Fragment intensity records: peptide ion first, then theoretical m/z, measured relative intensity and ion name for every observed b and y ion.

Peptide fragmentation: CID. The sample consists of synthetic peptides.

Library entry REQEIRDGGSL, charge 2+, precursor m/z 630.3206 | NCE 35
    (219.134 2) "y2"
    (276.155 1) "y3"
    (286.151 6) "b2"
    (406.722 12) "b6++"
    (414.210 4) "b3"
    (448.204 2) "y5"
    (464.236 100) "b7++"
    (487.749 1) "y9++"
    (492.746 3) "b8++"
    (521.257 6) "b9++"
    (543.252 47) "b4"
    (552.270 4) "y10++"
    (604.305 9) "y6"
    (656.336 19) "b5"
    (717.389 43) "y7"
    (846.432 3) "y8"
    (974.490 8) "y9"
    (1103.533 6) "y10"

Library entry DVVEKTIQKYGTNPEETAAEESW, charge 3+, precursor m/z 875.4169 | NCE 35
    (292.129 7) "y2"
    (314.171 2) "b3"
    (393.224 1) "b7++"
    (421.172 3) "y3"
    (443.214 2) "b4"
    (457.253 1) "b8++"
    (521.301 1) "b9++"
    (550.214 5) "y4"
    (571.309 2) "b5"
    (602.832 7) "b10++"
    (621.251 6) "y5"
    (631.343 2) "b11++"
    (672.356 4) "b6"
    (692.289 7) "y6"
    (738.888 58) "b13++"
    (785.440 6) "b7"
    (787.415 3) "b14++"
    (793.336 11) "y7"
    (851.936 12) "b15++"
    (856.376 12) "y15++"
    (913.499 13) "b8"
    (916.457 23) "b16++"
    (920.405 8) "y16++"
    (922.379 4) "y8"
    (966.981 17) "b17++"
    (976.947 3) "y17++"
    (1002.500 29) "b18++"
    (1027.471 2) "y18++"
    (1038.018 38) "b19++"
    (1041.594 2) "b9"
    (1051.422 1) "y9"
    (1091.519 5) "y19++"
    (1102.540 31) "b20++"
    (1148.474 29) "y10"
    (1156.040 7) "y20++"
    (1167.061 84) "b21++"
    (1204.657 11) "b10"
    (1205.574 11) "y21++"
    (1210.577 100) "b22++"
    (1255.108 1) "y22++"
    (1261.679 1) "b11"
    (1262.517 4) "y11"
    (1362.726 1) "b12"
    (1363.565 9) "y12"
    (1420.586 6) "y13"
    (1476.769 1) "b13"
    (1583.650 1) "y14"
    (1711.745 1) "y15"
    (1952.887 1) "y17"

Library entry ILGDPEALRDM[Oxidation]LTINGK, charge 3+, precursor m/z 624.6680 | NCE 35
    (204.134 1) "y2"
    (216.134 1) "y4++"
    (227.175 5) "b2"
    (284.197 1) "b3"
    (318.177 1) "y3"
    (323.200 1) "y6++"
    (396.718 1) "y7++"
    (399.224 5) "b4"
    (431.261 1) "y4"
    (454.231 1) "y8++"
    (483.274 1) "b9++"
    (496.277 1) "b5"
    (532.282 1) "y9++"
    (532.309 1) "y5"
    (588.824 1) "y10++"
    (614.306 1) "b11++"
    (645.393 1) "y6"
    (670.848 1) "b12++"
    (688.864 1) "y12++"
    (696.356 1) "b7"
    (721.371 1) "b13++"
    (737.390 37) "y13++"
    (777.913 1) "b14++"
    (792.428 1) "y7"
    (794.904 3) "y14++"
    (809.440 1) "b8"
    (823.414 100) "y15++"
    (834.935 1) "b15++"
    (863.446 1) "b16++"
    (879.956 12) "y16++"
    (907.455 1) "y8"
    (965.541 1) "b9"
    (1063.556 1) "y9"
    (1080.568 1) "b10"
    (1247.678 1) "y11"
    (1340.688 1) "b12"
    (1376.720 1) "y12"
    (1441.736 1) "b13"
    (1554.820 1) "b14"

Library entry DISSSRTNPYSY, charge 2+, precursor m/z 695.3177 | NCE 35
    (229.118 5) "b2"
    (269.113 24) "y2"
    (316.150 4) "b3"
    (374.185 1) "b7++"
    (403.182 1) "b4"
    (431.207 1) "b8++"
    (432.177 2) "y3"
    (479.733 8) "b9++"
    (494.230 1) "y8++"
    (529.229 69) "y4"
    (537.746 2) "y9++"
    (561.265 25) "b10++"
    (581.262 31) "y10++"
    (604.781 100) "b11++"
    (637.804 2) "y11++"
    (643.272 11) "y5"
    (646.315 12) "b6"
    (744.320 6) "y6"
    (747.363 12) "b7"
    (861.406 90) "b8"
    (900.421 5) "y7"
    (958.459 3) "b9"
    (987.453 7) "y8"
    (1074.485 7) "y9"
    (1121.522 46) "b10"
    (1161.517 15) "y10"
    (1208.554 9) "b11"

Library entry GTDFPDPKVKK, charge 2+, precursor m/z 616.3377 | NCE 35
    (274.103 13) "b3"
    (275.208 4) "y2"
    (300.216 1) "y5++"
    (357.729 3) "y6++"
    (374.276 3) "y3"
    (406.255 6) "y7++"
    (421.172 20) "b4"
    (479.790 40) "y8++"
    (502.371 1) "y4"
    (518.225 2) "b5"
    (537.303 13) "y9++"
    (543.285 1) "b10++"
    (587.827 1) "y10++"
    (599.424 100) "y5"
    (633.251 17) "b6"
    (714.451 4) "y6"
    (730.304 1) "b7"
    (811.504 62) "y7"
    (858.399 2) "b8"
    (957.468 9) "b9"
    (958.572 7) "y8"
    (1073.599 2) "y9"
    (1085.563 14) "b10"

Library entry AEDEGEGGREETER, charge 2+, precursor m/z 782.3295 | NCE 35
    (304.162 1) "y2"
    (316.114 1) "b3"
    (405.209 9) "y3"
    (438.712 3) "y7++"
    (445.157 2) "b4"
    (467.223 19) "y8++"
    (502.178 1) "b5"
    (534.252 8) "y4"
    (560.255 38) "y10++"
    (580.229 1) "b11++"
    (624.776 100) "y11++"
    (630.752 2) "b12++"
    (631.221 1) "b6"
    (663.294 7) "y5"
    (682.290 41) "y12++"
    (688.242 2) "b7"
    (745.263 1) "b8"
    (746.811 2) "y13++"
    (819.396 1) "y6"
    (901.365 4) "b9"
    (933.438 4) "y8"
    (1030.407 8) "b10"
    (1062.481 1) "y9"
    (1159.450 11) "b11"
    (1260.497 1) "b12"
    (1363.572 1) "y12"
    (1389.540 14) "b13"

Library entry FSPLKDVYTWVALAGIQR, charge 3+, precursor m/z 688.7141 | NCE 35
    (235.108 1) "b2"
    (237.145 1) "y4++"
    (287.173 1) "b5++"
    (303.178 5) "y2"
    (329.206 1) "y6++"
    (332.160 1) "b3"
    (364.724 1) "y7++"
    (394.221 1) "b7++"
    (414.259 1) "y8++"
    (416.262 13) "y3"
    (445.245 2) "b4"
    (473.283 100) "y4"
    (507.298 2) "y9++"
    (526.277 2) "b9++"
    (544.320 34) "y5"
    (573.340 4) "b5"
    (639.354 2) "y11++"
    (657.404 19) "y6"
    (668.850 15) "b11++"
    (704.369 20) "b12++"
    (728.441 27) "y7"
    (760.911 34) "b13++"
    (787.435 40) "b7"
    (824.940 17) "b15++"
    (827.510 6) "y8"
    (881.482 12) "b16++"
    (915.517 5) "y16++"
    (950.498 3) "b8"
    (959.033 1) "y17++"
    (1013.589 1) "y9"
    (1051.546 4) "b9"
    (1114.637 1) "y10"
    (1237.625 3) "b10"
    (1336.694 1) "b11"
    (1376.769 1) "y12"
    (1407.731 1) "b12"
    (1491.795 1) "y13"
    (1520.815 1) "b13"
    (1648.873 1) "b15"

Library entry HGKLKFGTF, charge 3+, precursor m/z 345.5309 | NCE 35
    (162.095 1) "b3++"
    (166.086 39) "y1"
    (195.088 2) "b2"
    (218.637 1) "b4++"
    (267.134 2) "y2"
    (282.684 4) "b5++"
    (300.163 1) "y5++"
    (323.183 5) "b3"
    (324.155 19) "y3"
    (356.219 2) "b6++"
    (356.705 2) "y6++"
    (384.729 5) "b7++"
    (420.753 1) "y7++"
    (435.253 100) "b8++"
    (436.267 41) "b4"
    (449.263 2) "y8++"
    (471.224 1) "y4"
    (564.362 1) "b5"
    (599.319 2) "y5"
    (712.403 1) "y6"
    (768.452 1) "b7"

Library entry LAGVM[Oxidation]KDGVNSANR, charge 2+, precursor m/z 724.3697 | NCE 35
    (242.150 10) "b3"
    (289.162 8) "y2"
    (341.218 7) "b4"
    (359.186 6) "y7++"
    (360.199 10) "y3"
    (366.191 2) "b7++"
    (447.231 21) "y4"
    (488.254 11) "b5"
    (501.258 2) "b10++"
    (554.264 41) "y10++"
    (561.274 35) "y5"
    (603.798 17) "y11++"
    (616.349 16) "b6"
    (632.309 85) "y12++"
    (637.314 9) "b13++"
    (660.342 39) "y6"
    (667.828 57) "y13++"
    (717.364 100) "y7"
    (731.376 14) "b7"
    (788.397 2) "b8"
    (832.391 78) "y8"
    (887.466 17) "b9"
    (960.486 62) "y9"
    (1001.508 10) "b10"
    (1088.541 13) "b11"
    (1107.521 44) "y10"
    (1159.578 5) "b12"
    (1206.590 3) "y11"
    (1263.611 4) "y12"
    (1273.620 6) "b13"

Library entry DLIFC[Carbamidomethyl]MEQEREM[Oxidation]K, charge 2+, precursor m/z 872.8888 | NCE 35
    (294.148 12) "y2"
    (342.202 18) "b3"
    (418.700 1) "y6++"
    (423.191 3) "y3"
    (483.221 1) "y7++"
    (489.271 7) "b4"
    (548.742 5) "y8++"
    (579.292 43) "y4"
    (628.757 10) "y9++"
    (649.301 9) "b5"
    (661.797 7) "b10++"
    (702.291 93) "y10++"
    (708.334 21) "y5"
    (758.833 54) "y11++"
    (780.342 13) "b6"
    (815.375 100) "y12++"
    (836.393 37) "y6"
    (909.384 11) "b7"
    (965.436 23) "y7"
    (1037.443 5) "b8"
    (1096.476 32) "y8"
    (1166.486 23) "b9"
    (1256.507 33) "y9"
    (1322.587 21) "b10"
    (1403.575 28) "y10"
    (1451.629 47) "b11"
    (1516.659 2) "y11"
    (1598.665 7) "b12"

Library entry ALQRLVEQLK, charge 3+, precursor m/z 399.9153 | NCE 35
    (147.113 1) "y1"
    (185.128 8) "b2"
    (194.631 1) "y3++"
    (235.148 1) "b4++"
    (259.153 1) "y4++"
    (260.197 1) "y2"
    (291.690 3) "b5++"
    (308.687 1) "y5++"
    (313.187 1) "b3"
    (341.224 6) "b6++"
    (365.229 1) "y6++"
    (388.255 1) "y3"
    (405.745 1) "b7++"
    (443.279 5) "y7++"
    (469.288 1) "b4"
    (507.309 100) "y8++"
    (517.298 8) "y4"
    (526.317 1) "b9++"
    (563.851 4) "y9++"
    (582.372 1) "b5"
    (616.366 2) "y5"
    (681.441 1) "b6"
    (729.451 1) "y6"
    (810.483 1) "b7"
    (885.552 1) "y7"
    (938.542 1) "b8"

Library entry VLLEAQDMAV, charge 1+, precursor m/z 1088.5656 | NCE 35
    (320.164 1) "y3"
    (326.244 1) "b3"
    (435.191 1) "y4"
    (455.286 1) "b4"
    (526.324 3) "b5"
    (563.249 4) "y5"
    (634.286 4) "y6"
    (654.382 7) "b6"
    (763.329 3) "y7"
    (769.409 15) "b7"
    (876.413 6) "y8"
    (900.450 40) "b8"
    (971.487 100) "b9"
    (989.497 9) "y9"

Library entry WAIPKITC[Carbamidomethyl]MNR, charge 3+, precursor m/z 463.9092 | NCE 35
    (145.085 1) "y2++"
    (175.119 2) "y1"
    (210.605 1) "y3++"
    (258.124 24) "b2"
    (289.162 1) "y2"
    (290.620 3) "y4++"
    (341.144 4) "y5++"
    (355.223 3) "b6++"
    (371.208 11) "b3"
    (397.686 5) "y6++"
    (405.747 3) "b7++"
    (420.202 6) "y3"
    (461.733 1) "y7++"
    (468.261 1) "b4"
    (485.763 1) "b8++"
    (510.260 100) "y8++"
    (551.283 1) "b9++"
    (566.802 92) "y9++"
    (580.233 7) "y4"
    (596.355 19) "b5"
    (602.320 73) "y10++"
    (608.304 3) "b10++"
    (681.281 4) "y5"
    (709.440 1) "b6"
    (794.365 2) "y6"
    (810.487 1) "b7"
    (922.460 1) "y7"
    (970.518 1) "b8"
    (1019.513 1) "y8"

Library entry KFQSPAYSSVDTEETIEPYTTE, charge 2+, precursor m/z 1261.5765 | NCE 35
    (350.156 1) "y3"
    (404.229 1) "b3"
    (491.261 3) "b4"
    (513.219 2) "y4"
    (588.314 1) "b5"
    (610.272 65) "y5"
    (656.314 1) "b12++"
    (659.351 3) "b6"
    (739.314 27) "y6"
    (785.357 1) "b14++"
    (822.414 10) "b7"
    (835.881 1) "b15++"
    (852.399 4) "y7"
    (892.423 1) "b16++"
    (909.446 6) "b8"
    (953.446 5) "y8"
    (956.944 3) "b17++"
    (996.479 4) "b9"
    (1005.471 1) "b18++"
    (1082.489 6) "y9"
    (1087.002 7) "b19++"
    (1095.547 22) "b10"
    (1137.526 9) "b20++"
    (1188.050 8) "b21++"
    (1210.574 13) "b11"
    (1211.531 8) "y10"
    (1311.622 6) "b12"
    (1312.579 5) "y11"
    (1427.606 3) "y12"
    (1440.664 12) "b13"
    (1526.674 1) "y13"
    (1569.707 16) "b14"
    (1613.706 2) "y14"
    (1670.754 9) "b15"
    (1700.739 4) "y15"
    (1783.839 71) "b16"
    (1863.802 2) "y16"
    (1912.881 100) "b17"
    (1934.839 1) "y17"